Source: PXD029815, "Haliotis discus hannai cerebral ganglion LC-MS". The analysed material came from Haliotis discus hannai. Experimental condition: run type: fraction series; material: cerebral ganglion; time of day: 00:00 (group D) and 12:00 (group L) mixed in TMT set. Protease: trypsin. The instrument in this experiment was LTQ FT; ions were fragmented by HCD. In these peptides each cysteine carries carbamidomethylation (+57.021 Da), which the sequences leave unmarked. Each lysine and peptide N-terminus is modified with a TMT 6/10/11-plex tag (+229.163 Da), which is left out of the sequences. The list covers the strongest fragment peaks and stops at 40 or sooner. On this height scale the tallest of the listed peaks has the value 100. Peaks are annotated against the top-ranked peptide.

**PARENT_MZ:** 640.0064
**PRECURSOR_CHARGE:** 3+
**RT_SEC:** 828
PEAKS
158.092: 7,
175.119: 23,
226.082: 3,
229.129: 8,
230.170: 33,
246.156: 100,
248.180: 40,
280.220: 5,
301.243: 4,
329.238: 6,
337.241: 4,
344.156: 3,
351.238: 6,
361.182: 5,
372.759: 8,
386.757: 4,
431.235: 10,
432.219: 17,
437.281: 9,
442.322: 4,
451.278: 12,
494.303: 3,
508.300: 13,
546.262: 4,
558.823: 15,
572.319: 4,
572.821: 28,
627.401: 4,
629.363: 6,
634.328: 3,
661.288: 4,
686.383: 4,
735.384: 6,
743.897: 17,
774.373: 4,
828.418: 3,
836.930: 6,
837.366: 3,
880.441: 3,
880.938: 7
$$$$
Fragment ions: 175.119 [y1], 246.156 [y2], 361.182 [y3], 432.219 [y4], 661.288 [y6], 774.373 [y7], 351.238 [b2²⁺], 386.757 [b3²⁺], 451.278 [b4²⁺], 508.300 [b5²⁺], 572.821 [b6²⁺], 629.363 [b7²⁺], 686.383 [b8²⁺], 743.897 [b9²⁺], 836.930 [b11²⁺], 158.092 [y1-NH3], 229.129 [y2-NH3], 344.156 [y3-NH3], 735.384 [b9-NH3²⁺], 828.418 [b11-NH3²⁺], 634.328 [precursor-NH3³⁺], 230.170 [cleaved tag]
Suggested sequence: KNAENELNDAN(deam)AR
Confidence: near certain
Modified residues: deamidation on N11
Matched intensity: 70%
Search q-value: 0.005
Source protein: Paramyosin (A0A286QYA2)
Protein positions: 623-635
Residues whose order the peaks leave open: K1-N2